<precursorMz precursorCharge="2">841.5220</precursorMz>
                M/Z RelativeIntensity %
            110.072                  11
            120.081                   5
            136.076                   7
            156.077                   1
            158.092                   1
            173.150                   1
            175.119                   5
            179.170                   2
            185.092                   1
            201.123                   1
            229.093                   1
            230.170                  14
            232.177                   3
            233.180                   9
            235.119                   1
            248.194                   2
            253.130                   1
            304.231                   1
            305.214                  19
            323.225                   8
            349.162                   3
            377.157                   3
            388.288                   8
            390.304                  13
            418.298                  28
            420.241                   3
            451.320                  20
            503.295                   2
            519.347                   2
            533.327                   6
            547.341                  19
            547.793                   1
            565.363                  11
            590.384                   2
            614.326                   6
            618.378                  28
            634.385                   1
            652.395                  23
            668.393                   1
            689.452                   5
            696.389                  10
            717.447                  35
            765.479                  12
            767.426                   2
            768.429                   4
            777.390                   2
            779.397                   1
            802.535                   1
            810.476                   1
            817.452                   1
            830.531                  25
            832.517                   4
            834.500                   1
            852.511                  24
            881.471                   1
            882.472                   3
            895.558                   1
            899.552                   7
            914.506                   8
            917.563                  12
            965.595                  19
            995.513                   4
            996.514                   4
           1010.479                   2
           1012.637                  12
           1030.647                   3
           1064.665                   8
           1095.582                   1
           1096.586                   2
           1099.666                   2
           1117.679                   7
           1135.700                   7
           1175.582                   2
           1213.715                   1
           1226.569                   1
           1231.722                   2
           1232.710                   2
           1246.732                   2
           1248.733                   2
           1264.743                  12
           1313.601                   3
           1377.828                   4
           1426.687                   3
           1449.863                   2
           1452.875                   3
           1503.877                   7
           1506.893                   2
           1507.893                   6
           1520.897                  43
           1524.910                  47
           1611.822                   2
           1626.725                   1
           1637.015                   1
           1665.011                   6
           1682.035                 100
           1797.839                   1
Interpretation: [TMTpro]-IEAVLSLSNK[TMTpro] (0.99)
Modified residues: a TMTpro tag on the N-terminus and a TMTpro tag on K10
Calculated monoisotopic mass: 1681.0271 Da
Error: +1.4 ppm
Matched intensity: 61%
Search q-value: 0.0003
Protein match: EMILIN-1 (EMILIN1, A0A9F5IV56)
Protein positions: 937-946
Precursor neutral mass: 1681.029 Da
Stretches of unproven order: none
Ion assignments: 201.123 internal LS; 305.214 tag ion; 390.304 a1; 418.298 b1; 451.320 y1; 519.347 a2; 547.341 b2; 565.363 y2; 590.384 a3; 618.378 b3; 634.385 y3-H2O; 652.395 y3; 689.452 a4; 717.447 b4; 765.479 y4; 802.535 a5; 830.531 b5; 832.517 parent-H2O^2; 834.500 y5-H2O; 852.511 y5; 899.552 b6-H2O; 917.563 b6; 965.595 y6; 1012.637 b7-H2O; 1030.647 b7; 1064.665 y7; 1099.666 b8-H2O; 1117.679 b8; 1135.700 y8; 1213.715 b9-H2O; 1231.722 b9; 1246.732 y9-H2O; 1264.743 y9; 1682.035 parent

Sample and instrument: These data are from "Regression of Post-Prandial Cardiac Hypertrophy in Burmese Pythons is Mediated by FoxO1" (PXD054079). Sample species: Python bivittatus. Sample conditions: material: heart ventricle tissue; mixed: pooled feeding timepoints (TMT multiplex). Proteins were subjected to digestion with trypsin. Spectrometer: Q Exactive HF-X. The peak lists were processed by MaxQuant, which moves fragments of known charge to their 1+ m/z.